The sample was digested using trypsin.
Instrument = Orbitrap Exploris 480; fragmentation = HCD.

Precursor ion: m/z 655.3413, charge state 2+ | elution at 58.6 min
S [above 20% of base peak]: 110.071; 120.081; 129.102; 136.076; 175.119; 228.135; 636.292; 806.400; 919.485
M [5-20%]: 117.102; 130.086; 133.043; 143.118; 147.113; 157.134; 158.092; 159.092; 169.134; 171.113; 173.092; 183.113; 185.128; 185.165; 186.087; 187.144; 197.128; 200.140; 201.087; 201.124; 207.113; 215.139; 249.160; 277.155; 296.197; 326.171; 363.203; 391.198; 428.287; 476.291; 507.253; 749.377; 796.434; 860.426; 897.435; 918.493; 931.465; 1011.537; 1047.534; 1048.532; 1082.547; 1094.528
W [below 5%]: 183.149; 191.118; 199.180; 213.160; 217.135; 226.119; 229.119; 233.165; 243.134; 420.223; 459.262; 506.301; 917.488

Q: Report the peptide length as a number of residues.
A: 13 residues.

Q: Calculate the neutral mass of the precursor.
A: Using (m/z − 1.00728) × 2, the mass is 1308.668 Da.

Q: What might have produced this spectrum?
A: GGLYLGLESASSR (99%)

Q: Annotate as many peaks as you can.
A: 175.12 y1+, 420.22 y4+, 507.25 y5+, 636.29 y6+, 749.38 y7+, 806.40 y8+, 919.49 y9+, 1082.55 y10+, 228.14 b3+, 391.20 b4+, 1048.53 b11+, 158.09 y1-NH3+, 200.14 a3+, 363.20 a4+, 143.12 internal GL-CO, 171.11 internal GL, 215.14 internal LE-CO, 243.13 internal LE, 249.16 internal LY-CO, 277.16 internal LY, 136.08 Y immonium

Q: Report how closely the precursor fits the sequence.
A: Expected m/z 655.3410; deviation +0.5 ppm.

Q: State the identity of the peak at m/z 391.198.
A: The ion b4+ gives the peak at m/z 391.198; it corresponds to the first 4 residues (GGLY), charge 1+.

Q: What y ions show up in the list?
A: y1, y4, y5, y6, y7, y8, y9 and y10.